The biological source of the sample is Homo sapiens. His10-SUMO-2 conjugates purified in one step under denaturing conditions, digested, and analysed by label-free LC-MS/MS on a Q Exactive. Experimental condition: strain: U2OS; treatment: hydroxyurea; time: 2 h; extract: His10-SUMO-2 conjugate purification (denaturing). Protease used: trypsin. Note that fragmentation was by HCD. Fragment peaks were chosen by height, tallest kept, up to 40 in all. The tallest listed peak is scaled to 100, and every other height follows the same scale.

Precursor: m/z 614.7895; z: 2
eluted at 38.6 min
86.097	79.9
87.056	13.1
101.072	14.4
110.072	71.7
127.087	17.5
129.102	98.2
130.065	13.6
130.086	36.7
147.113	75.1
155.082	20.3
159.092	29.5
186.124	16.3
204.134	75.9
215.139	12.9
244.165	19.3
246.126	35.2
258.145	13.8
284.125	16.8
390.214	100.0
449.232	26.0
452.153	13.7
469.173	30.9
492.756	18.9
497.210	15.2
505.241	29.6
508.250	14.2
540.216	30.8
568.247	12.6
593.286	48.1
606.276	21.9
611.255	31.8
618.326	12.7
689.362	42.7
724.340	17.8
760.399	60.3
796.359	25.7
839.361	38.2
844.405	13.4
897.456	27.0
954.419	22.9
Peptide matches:
#1 [+43.0058]-SNSHAAIDWGK, probability 99%
Elemental formula: C52H77N17O18
Matched intensity: 72%
Bond coverage: 8 of 10
Protein match: Transcription elongation factor SPT6 (SUPT6H, Q7KZ85)
Protein positions: 1666-1676
Species: Homo sapiens
Ion assignments:
imm L/I 86.10
imm N 87.06
imm H 110.07
y1-H2O 129.10
y1-NH3 130.09
y1 147.11
imm W 159.09
y2-H2O 186.12
y2 204.13
y3 390.21
y8++ 449.23
b4-NH3 452.15
y4 505.24
b5 540.22
prec-NH3++ 606.28
b6 611.26
y5 618.33
y6 689.36
b7 724.34
y7 760.40
b8 839.36
y8 897.46